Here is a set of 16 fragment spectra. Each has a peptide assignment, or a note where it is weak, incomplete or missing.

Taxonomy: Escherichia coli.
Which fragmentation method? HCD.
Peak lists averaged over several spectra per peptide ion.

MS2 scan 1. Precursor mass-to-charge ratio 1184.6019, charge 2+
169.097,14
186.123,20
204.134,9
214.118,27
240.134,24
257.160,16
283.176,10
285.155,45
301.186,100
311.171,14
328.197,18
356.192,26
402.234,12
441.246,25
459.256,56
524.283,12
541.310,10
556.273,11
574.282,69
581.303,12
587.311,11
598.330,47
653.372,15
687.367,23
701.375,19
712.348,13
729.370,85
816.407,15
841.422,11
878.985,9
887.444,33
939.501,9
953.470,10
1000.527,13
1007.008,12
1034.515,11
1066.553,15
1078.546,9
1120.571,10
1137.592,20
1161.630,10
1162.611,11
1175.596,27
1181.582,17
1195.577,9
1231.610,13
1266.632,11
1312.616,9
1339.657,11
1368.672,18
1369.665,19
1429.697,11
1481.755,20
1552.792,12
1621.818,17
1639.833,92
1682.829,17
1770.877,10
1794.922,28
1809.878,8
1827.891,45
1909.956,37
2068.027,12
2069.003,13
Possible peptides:
* AAAAAKGM[Oxidation]PLY[Acetyl]EHIAELNGTPGK	85%
Assignments: 204.134 is y2+ | 301.186 is y3+ | 402.234 is y4+ | 459.256 is y5+ | 1827.891 is y16+ | 1007.008 is y18++ | 214.118 is b3+ | 285.155 is b4+ | 356.192 is b5+ | 541.310 is b7+ | 1369.665 is b13+ | 1682.829 is b16+ | 1909.956 is b18+ | 2068.027 is b20+ | 1034.515 is b20++ | 283.176 is y3-H2O+ | 441.246 is y5-H2O+ | 556.273 is y6-NH3+ | 1809.878 is y16-H2O+ | 524.283 is b7-NH3+ | 186.123 is a3+ | 257.160 is a4+ | 328.197 is a5+ | 1175.596 is parent-H2O++ | 2069.003 is b20+ 13C

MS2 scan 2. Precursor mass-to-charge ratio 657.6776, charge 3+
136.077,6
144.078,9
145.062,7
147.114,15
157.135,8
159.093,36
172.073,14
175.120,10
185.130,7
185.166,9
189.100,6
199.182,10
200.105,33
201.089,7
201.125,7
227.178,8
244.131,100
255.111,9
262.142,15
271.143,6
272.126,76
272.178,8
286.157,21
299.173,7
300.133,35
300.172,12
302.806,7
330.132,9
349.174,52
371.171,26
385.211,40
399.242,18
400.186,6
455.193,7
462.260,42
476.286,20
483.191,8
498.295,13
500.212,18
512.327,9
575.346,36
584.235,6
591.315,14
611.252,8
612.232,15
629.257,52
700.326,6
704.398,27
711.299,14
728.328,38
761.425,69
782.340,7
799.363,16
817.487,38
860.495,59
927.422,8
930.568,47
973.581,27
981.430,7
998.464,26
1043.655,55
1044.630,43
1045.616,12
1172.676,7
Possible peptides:
* [Carbamidomethyl]-GGQAEEVAQAIVWLLSDK	99%
Assignments: 147.114 is y1+ | 262.142 is y2+ | 349.174 is y3+ | 462.260 is y4+ | 575.346 is y5+ | 761.425 is y6+ | 860.495 is y7+ | 973.581 is y8+ | 1172.676 is y10+ | 172.073 is b2+ | 300.133 is b3+ | 371.171 is b4+ | 500.212 is b5+ | 629.257 is b6+ | 728.328 is b7+ | 799.363 is b8+ | 927.422 is b9+ | 998.464 is b10+ | 244.131 is y2-H2O+ | 483.191 is b5-NH3+ | 611.252 is b6-H2O+ | 612.232 is b6-NH3+ | 711.299 is b7-NH3+ | 782.340 is b8-NH3+ | 981.430 is b10-NH3+ | 144.078 is a2+ | 700.326 is a7+ | 157.135 is AI-CO internal | 185.130 is AI internal | 199.182 is LL-CO internal | 200.105 is QA internal | 201.089 is AE internal | 201.125 is LS internal | 227.178 is LL internal | 271.143 is AQA internal | 272.178 is WL-CO internal | 286.157 is VW internal | 299.173 is VAQ internal | 300.172 is WL internal | 330.132 is AEE internal | 399.242 is IVW internal | 512.327 is IVWL internal | 159.093 is imm. W

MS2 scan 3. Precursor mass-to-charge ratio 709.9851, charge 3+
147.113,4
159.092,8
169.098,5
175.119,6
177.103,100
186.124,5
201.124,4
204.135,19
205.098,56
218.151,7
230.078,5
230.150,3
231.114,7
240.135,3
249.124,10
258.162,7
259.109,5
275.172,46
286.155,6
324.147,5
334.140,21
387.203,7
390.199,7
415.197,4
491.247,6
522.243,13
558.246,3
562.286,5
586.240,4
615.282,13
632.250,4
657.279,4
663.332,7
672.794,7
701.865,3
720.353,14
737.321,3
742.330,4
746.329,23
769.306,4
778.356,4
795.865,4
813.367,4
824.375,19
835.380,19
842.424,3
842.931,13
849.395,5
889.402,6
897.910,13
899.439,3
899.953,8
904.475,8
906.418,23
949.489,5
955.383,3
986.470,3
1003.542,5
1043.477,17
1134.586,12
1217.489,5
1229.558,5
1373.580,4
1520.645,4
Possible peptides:
* GFEFGVFDWHANGTATDAK[Carboxymethyl]	99%
Assignments: 835.380 is y8+ | 906.418 is y9+ | 1043.477 is y10+ | 522.243 is y10++ | 1229.558 is y11+ | 615.282 is y11++ | 672.794 is y12++ | 746.329 is y13++ | 795.865 is y14++ | 824.375 is y15++ | 897.910 is y16++ | 205.098 is b2+ | 334.140 is b3+ | 324.147 is y6-NH3++ | 737.321 is y13-H2O++ | 177.103 is a2+ | 586.240 is FDWH internal | 159.092 is imm. W

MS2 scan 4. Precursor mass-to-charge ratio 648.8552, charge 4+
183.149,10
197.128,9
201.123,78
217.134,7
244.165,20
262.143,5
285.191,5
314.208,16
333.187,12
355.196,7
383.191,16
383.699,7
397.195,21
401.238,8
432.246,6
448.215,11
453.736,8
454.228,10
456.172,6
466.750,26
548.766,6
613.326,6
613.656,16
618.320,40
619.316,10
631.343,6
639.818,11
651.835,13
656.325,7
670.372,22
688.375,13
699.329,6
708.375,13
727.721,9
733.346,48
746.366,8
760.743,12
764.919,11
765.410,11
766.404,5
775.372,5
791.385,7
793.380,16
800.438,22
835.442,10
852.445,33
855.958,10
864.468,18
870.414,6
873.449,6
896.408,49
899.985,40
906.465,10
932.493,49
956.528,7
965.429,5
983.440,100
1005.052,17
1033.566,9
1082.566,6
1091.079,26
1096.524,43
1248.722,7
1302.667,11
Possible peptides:
* AVAAVNGPIAQALIGKDAKDQAGIDK[Carboxymethyl]	60%
Assignments: 765.410 is y14++ | 1091.079 is y21++ | 727.721 is y21+++ | 760.743 is y22+++ | 855.958 is y16-H2O++ | 1082.566 is y21-NH3++

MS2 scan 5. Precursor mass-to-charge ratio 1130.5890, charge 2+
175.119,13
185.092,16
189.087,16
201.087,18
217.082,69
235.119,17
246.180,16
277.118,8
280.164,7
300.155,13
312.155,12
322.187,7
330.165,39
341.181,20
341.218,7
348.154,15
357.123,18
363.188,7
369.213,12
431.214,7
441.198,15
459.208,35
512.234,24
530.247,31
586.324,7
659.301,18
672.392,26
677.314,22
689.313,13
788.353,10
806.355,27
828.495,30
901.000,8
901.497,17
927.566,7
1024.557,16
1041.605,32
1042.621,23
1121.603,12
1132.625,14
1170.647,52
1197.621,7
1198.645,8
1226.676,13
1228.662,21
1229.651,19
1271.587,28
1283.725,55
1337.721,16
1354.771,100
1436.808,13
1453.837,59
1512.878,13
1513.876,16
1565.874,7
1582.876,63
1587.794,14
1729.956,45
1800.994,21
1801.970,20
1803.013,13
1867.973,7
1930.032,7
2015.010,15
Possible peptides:
* SELEAF[Deamidated]EVALENVRPTVEVK	99%
Assignments: 246.180 is y2+ | 672.392 is y6+ | 828.495 is y7+ | 927.566 is y8+ | 1041.605 is y9+ | 1170.647 is y10+ | 1283.725 is y11+ | 1354.771 is y12+ | 1453.837 is y13+ | 1582.876 is y14+ | 1801.970 is y16+ | 901.497 is y16++ | 217.082 is b2+ | 330.165 is b3+ | 459.208 is b4+ | 530.247 is b5+ | 2015.010 is b18+ | 1436.808 is y13-NH3+ | 312.155 is b3-H2O+ | 441.198 is b4-H2O+ | 512.234 is b5-H2O+ | 189.087 is a2+ | 431.214 is a4+ | 201.087 is EA internal | 300.155 is EVA internal | 1042.621 is y9+ 13C

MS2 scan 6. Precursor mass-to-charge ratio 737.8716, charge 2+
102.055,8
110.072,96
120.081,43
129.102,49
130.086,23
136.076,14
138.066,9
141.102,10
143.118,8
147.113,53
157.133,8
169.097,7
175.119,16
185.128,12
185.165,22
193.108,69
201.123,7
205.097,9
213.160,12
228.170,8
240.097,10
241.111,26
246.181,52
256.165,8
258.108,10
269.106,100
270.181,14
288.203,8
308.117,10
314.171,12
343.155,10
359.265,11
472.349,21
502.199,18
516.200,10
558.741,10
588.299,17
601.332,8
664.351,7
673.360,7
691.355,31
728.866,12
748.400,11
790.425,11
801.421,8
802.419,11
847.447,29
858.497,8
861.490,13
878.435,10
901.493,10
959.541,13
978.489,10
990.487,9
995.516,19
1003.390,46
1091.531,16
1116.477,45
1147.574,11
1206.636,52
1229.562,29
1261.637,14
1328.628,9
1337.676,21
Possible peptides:
* HMGW[Trp->Kynurenin]TEAADLIVK	99%
Assignments: 147.113 is y1+ | 246.181 is y2+ | 359.265 is y3+ | 472.349 is y4+ | 858.497 is y8+ | 959.541 is y9+ | 1206.636 is y11+ | 1337.676 is y12+ | 269.106 is b2+ | 516.200 is b4+ | 1003.390 is b9+ | 502.199 is b9++ | 1116.477 is b10+ | 558.741 is b10++ | 1229.562 is b11+ | 1328.628 is b12+ | 129.102 is y1-H2O+ | 130.086 is y1-NH3+ | 228.170 is y2-H2O+ | 308.117 is b3-H2O+ | 241.111 is a2+ | 728.866 is parent-H2O++ | 185.165 is IV-CO internal | 213.160 is IV internal | 258.108 is AAD internal | 102.055 is imm. E | 110.072 is imm. H

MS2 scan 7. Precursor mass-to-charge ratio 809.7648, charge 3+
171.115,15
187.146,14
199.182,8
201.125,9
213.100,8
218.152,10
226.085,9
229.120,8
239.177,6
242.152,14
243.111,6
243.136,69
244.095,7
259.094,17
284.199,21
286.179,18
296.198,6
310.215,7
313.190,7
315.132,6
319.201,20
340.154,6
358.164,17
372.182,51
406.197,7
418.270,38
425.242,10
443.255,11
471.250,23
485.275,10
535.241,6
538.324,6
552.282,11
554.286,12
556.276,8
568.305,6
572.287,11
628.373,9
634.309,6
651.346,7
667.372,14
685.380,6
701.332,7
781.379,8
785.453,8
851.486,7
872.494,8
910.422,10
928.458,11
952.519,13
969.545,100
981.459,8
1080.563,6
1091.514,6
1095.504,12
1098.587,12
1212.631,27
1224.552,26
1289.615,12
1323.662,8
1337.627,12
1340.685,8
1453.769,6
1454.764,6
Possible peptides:
* IEEVLTLALQNEPSGM[Carbamidomethyl]QVVTAK	85%
* IEEVLTLALQNE[Carbamidomethyl]PSGMQVVTAK	5%
Positional isomers that this scan does not fully resolve.
Assignments (first sequence): 218.152 is y2+ | 319.201 is y3+ | 418.270 is y4+ | 243.136 is b2+ | 372.182 is b3+ | 471.250 is b4+ | 685.380 is b6+ | 201.125 is y2-NH3+ | 628.373 is y6-NH3+ | 667.372 is b6-H2O+ | 443.255 is a4+ | 286.179 is TLA internal | 313.190 is ALQ internal | 340.154 is EEV-H2O internal | 358.164 is EEV internal

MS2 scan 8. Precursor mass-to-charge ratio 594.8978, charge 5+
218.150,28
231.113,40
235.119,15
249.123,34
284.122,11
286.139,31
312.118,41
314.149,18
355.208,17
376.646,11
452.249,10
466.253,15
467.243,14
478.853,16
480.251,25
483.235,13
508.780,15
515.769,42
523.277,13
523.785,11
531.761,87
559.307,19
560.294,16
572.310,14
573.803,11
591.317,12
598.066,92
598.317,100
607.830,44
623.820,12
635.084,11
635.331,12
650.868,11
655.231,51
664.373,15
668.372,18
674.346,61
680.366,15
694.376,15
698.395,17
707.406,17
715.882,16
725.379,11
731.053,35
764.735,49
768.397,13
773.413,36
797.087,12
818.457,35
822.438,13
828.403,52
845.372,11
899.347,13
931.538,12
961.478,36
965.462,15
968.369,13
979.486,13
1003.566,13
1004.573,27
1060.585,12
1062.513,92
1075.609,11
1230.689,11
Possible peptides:
* EAEFPTGIM[Carbamidomethyl]LEQHAIAIPHC[Carbamidomethyl]EAIHAK	60%
* EAEFPTGIMLEQH[Carbamidomethyl]AIAIPHC[Carbamidomethyl]EAIHAK	20%
Positional isomers that this scan does not fully resolve.
Assignments (first sequence): 218.150 is y2+ | 355.208 is y3+ | 668.372 is y6+ | 828.403 is y7+ | 965.462 is y8+ | 483.235 is y8++ | 1062.513 is y9+ | 531.761 is y9++ | 623.820 is y11++ | 680.366 is y12++ | 715.882 is y13++ | 523.277 is y14+++ | 312.118 is b3-H2O+

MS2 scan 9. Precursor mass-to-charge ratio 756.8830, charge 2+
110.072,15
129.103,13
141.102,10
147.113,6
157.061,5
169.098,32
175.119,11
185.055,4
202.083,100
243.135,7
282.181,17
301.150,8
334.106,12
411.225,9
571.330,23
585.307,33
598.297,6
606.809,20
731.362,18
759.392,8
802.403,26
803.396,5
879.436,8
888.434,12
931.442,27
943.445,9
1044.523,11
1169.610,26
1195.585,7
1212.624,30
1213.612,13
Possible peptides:
* SNVPALEAC[Carbamidomethyl]PQK[Carbamyl]R	99%
Assignments: 175.119 is y1+ | 571.330 is y4+ | 731.362 is y5+ | 802.403 is y6+ | 931.442 is y7+ | 1044.523 is y8+ | 1212.624 is y10+ | 606.809 is y10++ | 202.083 is b2+ | 301.150 is b3+ | 1195.585 is y10-NH3+ | 598.297 is y10-NH3++ | 185.055 is b2-NH3+ | 141.102 is PA-CO internal | 169.098 is PA internal | 243.135 is LE internal | 282.181 is PAL internal | 411.225 is PALE internal | 803.396 is y6+ 13C | 1213.612 is y10+ 13C

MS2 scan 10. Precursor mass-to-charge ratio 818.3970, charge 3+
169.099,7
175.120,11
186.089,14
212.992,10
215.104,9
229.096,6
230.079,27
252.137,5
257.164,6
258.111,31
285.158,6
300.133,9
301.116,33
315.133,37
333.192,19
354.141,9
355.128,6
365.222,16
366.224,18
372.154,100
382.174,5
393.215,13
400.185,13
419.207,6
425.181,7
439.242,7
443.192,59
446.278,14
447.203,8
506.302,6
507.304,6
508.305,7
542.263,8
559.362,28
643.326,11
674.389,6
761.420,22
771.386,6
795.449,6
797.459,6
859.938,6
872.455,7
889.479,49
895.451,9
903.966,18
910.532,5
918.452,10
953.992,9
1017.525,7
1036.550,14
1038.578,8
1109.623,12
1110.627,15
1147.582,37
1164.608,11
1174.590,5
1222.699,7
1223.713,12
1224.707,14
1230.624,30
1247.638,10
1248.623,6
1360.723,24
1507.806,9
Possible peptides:
* [Succinyl]-VDGGAVANNFLMQFQSDILGTR	90%
Assignments: 175.120 is y1+ | 333.192 is y3+ | 446.278 is y4+ | 559.362 is y5+ | 674.389 is y6+ | 761.420 is y7+ | 889.479 is y8+ | 1036.550 is y9+ | 1164.608 is y10+ | 872.455 is y8-NH3+ | 1147.582 is y10-NH3+ | 186.089 is GGA internal | 230.079 is DGG internal | 285.158 is VAN internal | 300.133 is ANN internal | 301.116 is DGGA internal | 447.203 is ANNF internal

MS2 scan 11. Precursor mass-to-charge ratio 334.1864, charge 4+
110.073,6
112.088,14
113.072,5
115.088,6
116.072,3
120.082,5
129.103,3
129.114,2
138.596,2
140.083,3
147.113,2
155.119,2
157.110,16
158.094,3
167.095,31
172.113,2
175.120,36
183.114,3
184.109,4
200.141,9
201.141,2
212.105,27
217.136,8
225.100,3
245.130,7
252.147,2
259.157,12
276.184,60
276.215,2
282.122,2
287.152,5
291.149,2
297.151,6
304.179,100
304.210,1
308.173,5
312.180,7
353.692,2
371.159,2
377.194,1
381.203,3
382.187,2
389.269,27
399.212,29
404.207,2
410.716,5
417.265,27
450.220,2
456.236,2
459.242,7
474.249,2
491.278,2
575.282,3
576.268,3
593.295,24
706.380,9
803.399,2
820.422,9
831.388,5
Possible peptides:
* RFLPNLH[Carbamidomethyl]SHR	99%
Assignments: 175.120 is y1+ | 312.180 is y2+ | 399.212 is y3+ | 593.295 is y4+ | 297.151 is y4++ | 706.380 is y5+ | 353.692 is y5++ | 820.422 is y6+ | 410.716 is y6++ | 459.242 is y7++ | 304.179 is b2+ | 417.265 is b3+ | 157.110 is y1-H2O+ | 158.094 is y1-NH3+ | 381.203 is y3-H2O+ | 382.187 is y3-NH3+ | 575.282 is y4-H2O+ | 576.268 is y4-NH3+ | 803.399 is y6-NH3+ | 287.152 is b2-NH3+ | 129.114 is a1+ | 276.184 is a2+ | 389.269 is a3+ | 184.109 is PN-CO internal | 212.105 is PN internal | 225.100 is SH internal | 282.122 is H[Carbamidomethyl]S internal | 308.173 is LH[Carbamidomethyl] internal | 110.073 is imm. H | 112.088 is imm. R-NH3 | 120.082 is imm. F

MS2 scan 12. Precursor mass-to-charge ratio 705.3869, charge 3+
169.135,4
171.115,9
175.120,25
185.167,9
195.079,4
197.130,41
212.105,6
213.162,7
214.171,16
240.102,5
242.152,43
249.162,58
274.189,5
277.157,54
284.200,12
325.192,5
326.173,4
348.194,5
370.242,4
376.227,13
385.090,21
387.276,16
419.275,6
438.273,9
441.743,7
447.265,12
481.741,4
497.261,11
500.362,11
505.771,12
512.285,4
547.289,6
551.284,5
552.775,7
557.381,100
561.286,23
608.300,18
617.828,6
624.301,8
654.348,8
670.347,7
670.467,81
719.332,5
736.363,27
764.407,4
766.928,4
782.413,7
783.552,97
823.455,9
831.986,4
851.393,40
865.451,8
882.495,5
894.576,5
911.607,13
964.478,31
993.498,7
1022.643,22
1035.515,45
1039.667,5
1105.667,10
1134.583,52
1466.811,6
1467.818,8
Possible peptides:
* [GG]-AAVLMESQMQQLIGILVR	99%
Assignments: 175.120 is y1+ | 274.189 is y2+ | 387.276 is y3+ | 500.362 is y4+ | 557.381 is y5+ | 670.467 is y6+ | 783.552 is y7+ | 911.607 is y8+ | 1039.667 is y9+ | 823.455 is y14++ | 370.242 is y3-NH3+ | 894.576 is y8-NH3+ | 1022.643 is y9-NH3+ | 284.200 is AVL internal

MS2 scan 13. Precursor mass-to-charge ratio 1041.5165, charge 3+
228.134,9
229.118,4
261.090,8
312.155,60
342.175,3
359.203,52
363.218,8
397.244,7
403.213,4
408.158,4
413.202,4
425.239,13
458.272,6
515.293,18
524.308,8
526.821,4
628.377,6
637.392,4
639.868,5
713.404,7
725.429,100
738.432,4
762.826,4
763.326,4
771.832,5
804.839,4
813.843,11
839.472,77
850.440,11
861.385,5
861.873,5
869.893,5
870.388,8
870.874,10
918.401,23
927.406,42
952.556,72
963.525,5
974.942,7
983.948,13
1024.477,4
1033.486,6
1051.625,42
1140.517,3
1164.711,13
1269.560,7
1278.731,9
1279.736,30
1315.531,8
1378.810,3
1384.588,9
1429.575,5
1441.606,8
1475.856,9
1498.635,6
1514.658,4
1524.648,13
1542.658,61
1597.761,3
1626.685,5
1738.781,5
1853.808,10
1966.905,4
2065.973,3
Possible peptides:
* INPIEDM[Oxidation]PY[Acetyl]DENGTPVDIVLNPLGVPSR	85%
Assignments: 359.203 is y3+ | 458.272 is y4+ | 515.293 is y5+ | 628.377 is y6+ | 725.429 is y7+ | 363.218 is y7++ | 839.472 is y8+ | 952.556 is y9+ | 1051.625 is y10+ | 1164.711 is y11+ | 1279.736 is y12+ | 1378.810 is y13+ | 1475.856 is y14+ | 738.432 is y14++ | 228.134 is b2+ | 342.175 is y3-NH3+ | 229.118 is DI internal | 312.155 is PVD internal | 413.202 is TPVD internal | 425.239 is PVDI internal | 524.308 is PVDIV internal | 637.392 is PVDIVL internal

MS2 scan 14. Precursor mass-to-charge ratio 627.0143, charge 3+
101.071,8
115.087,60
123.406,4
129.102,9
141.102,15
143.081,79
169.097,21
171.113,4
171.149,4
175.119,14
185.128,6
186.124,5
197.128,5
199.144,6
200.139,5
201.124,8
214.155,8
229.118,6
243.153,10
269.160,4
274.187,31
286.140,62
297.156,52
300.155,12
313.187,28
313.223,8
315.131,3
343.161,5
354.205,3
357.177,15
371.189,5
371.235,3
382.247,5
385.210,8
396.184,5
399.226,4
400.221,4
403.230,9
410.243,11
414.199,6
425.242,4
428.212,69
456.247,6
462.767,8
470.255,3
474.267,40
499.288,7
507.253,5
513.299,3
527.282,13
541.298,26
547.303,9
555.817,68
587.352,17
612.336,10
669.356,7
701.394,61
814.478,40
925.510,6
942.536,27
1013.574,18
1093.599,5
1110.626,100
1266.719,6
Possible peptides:
* VVAD[Carboxy]IAGVPAQINIAEVR	99%
Assignments: 175.119 is y1+ | 274.187 is y2+ | 403.230 is y3+ | 474.267 is y4+ | 587.352 is y5+ | 701.394 is y6+ | 814.478 is y7+ | 942.536 is y8+ | 1013.574 is y9+ | 1110.626 is y10+ | 555.817 is y10++ | 1266.719 is y12+ | 199.144 is b2+ | 399.226 is y7-NH3++ | 925.510 is y8-NH3+ | 462.767 is y8-H2O++ | 1093.599 is y10-NH3+ | 547.303 is y10-NH3++ | 171.149 is a2+ | 141.102 is PA-CO internal | 169.097 is PA internal | 171.113 is VA internal | 185.128 is IA internal | 197.128 is VP internal | 201.124 is EV-CO internal | 229.118 is EV internal | 297.156 is PAQ internal | 300.155 is AEV internal | 313.187 is AQI internal | 410.243 is PAQI internal | 428.212 is NIAE internal | 101.071 is imm. Q

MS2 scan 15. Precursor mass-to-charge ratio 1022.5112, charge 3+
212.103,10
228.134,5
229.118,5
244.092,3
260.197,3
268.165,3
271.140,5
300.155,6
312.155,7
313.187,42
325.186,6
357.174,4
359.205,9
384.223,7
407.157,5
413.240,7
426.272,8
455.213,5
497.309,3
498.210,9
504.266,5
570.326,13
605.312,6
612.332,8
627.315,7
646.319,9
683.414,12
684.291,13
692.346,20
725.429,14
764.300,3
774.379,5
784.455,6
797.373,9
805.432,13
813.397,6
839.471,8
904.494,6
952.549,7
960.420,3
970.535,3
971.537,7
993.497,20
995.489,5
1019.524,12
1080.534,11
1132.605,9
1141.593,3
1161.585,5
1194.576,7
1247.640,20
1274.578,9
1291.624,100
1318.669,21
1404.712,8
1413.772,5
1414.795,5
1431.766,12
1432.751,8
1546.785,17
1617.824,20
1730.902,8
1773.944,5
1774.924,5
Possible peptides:
* KQEAILTWGNYQ[Deamidated]DLLPNSPVLWC[Carbamidomethyl]YR	95%
Assignments: 498.210 is y3+ | 684.291 is y4+ | 797.373 is y5+ | 993.497 is y7+ | 1080.534 is y8+ | 1194.576 is y9+ | 1291.624 is y10+ | 646.319 is y10++ | 1404.712 is y11+ | 229.118 is b4++ | 570.326 is b5+ | 683.414 is b6+ | 784.455 is b7+ | 970.535 is b8+ | 1141.593 is b10+ | 1774.924 is b15+ | 1274.578 is y10-NH3+ | 384.223 is b7-NH3++ | 325.186 is LPN internal | 407.157 is NYQ[Deamidated] internal

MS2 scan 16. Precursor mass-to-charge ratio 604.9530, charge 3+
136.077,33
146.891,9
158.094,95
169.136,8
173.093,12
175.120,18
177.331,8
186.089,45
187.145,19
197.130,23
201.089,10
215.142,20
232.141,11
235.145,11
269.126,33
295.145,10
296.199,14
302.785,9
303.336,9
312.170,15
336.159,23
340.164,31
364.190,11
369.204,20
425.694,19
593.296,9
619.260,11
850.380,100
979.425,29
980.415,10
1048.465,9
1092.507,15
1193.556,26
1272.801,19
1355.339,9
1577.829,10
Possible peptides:
* [Carbamidomethyl]-GATAYVTLEPC[Carbamidomethyl]SHHGR	99%
Assignments: 175.120 is y1+ | 232.141 is y2+ | 369.204 is y3+ | 593.296 is y5+ | 850.380 is y7+ | 425.694 is y7++ | 979.425 is y8+ | 1092.507 is y9+ | 1193.556 is y10+ | 186.089 is b2+ | 269.126 is b3-H2O+ | 340.164 is b4-H2O+ | 158.094 is a2+ | 173.093 is AT internal | 187.145 is TL-CO internal | 197.130 is TL-H2O internal | 215.142 is TL internal | 336.159 is TAY internal | 364.190 is YVT internal | 136.077 is imm. Y | 980.415 is y8+ 13C